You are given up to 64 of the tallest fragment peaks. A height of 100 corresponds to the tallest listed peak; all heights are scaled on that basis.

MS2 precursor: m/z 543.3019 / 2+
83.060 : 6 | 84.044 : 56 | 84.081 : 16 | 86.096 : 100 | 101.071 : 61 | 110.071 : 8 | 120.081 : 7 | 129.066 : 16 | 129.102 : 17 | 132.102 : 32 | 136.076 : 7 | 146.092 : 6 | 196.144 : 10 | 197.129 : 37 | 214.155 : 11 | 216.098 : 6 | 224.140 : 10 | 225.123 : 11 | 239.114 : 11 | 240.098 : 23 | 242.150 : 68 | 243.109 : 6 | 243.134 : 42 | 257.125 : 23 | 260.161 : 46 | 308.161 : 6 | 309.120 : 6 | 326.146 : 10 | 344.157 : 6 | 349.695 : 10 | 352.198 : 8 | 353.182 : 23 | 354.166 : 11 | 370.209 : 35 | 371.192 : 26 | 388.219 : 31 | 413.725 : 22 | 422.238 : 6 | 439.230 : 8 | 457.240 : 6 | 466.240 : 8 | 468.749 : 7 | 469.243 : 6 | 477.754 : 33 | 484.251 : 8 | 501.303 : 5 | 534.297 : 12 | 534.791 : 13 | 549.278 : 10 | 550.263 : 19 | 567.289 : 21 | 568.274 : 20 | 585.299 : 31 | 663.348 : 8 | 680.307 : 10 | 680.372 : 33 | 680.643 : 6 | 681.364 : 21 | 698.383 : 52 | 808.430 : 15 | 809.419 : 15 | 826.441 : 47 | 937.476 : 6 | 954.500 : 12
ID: QLQNTIQQL - very high
PTMs: none
Chemical formula: C46H80N14O16
Error: +1.4 ppm
Intensity explained: 72%
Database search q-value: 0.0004
Source protein: Nuclear factor of activated T-cells 5 (NFAT5, O94916)
Protein's organism: Homo sapiens
Neutral mass: 1084.589 Da
Identified fragments: immonium Q-17 84.044 | immonium L/I 86.096 | a1 101.071 | y1 132.102 | a2 214.155 | internal-NT 216.098 | b2-18 224.140 | b2-17 225.123 | b2 242.150 | internal-QN 243.109 | y2-17 243.134 | internal-QQ 257.125 | y2 260.161 | internal-QNT-18 326.146 | internal-QNT 344.157 | b3-18 352.198 | b3-17 353.182 | b3 370.209 | y3-17 371.192 | y3 388.219 | internal-LQNT 457.240 | b4-18 466.240 | b4 484.251 | y4 501.303 | p-18^2 534.297 | p-17^2 534.791 | b5-18 567.289 | b5-17 568.274 | b5 585.299 | b6-18 680.372 | b6 698.383 | b7-18 808.430 | b7-17 809.419 | b7 826.441 | b8-17 937.476 | b8 954.500

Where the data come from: Species: Homo sapiens. The sample: run type: fraction series; strain: SK-N-MC expressing HLA-A*02:01; material: cells; health: Ewing sarcoma; treatment: interferon gamma; dose: 100 IU/mL; time: 24 h; extract: HLA class I peptides (bb7.2 immunoprecipitation); fraction: 7. No protease step here; the peptides were measured undigested. Setup: Orbitrap Fusion, HCD.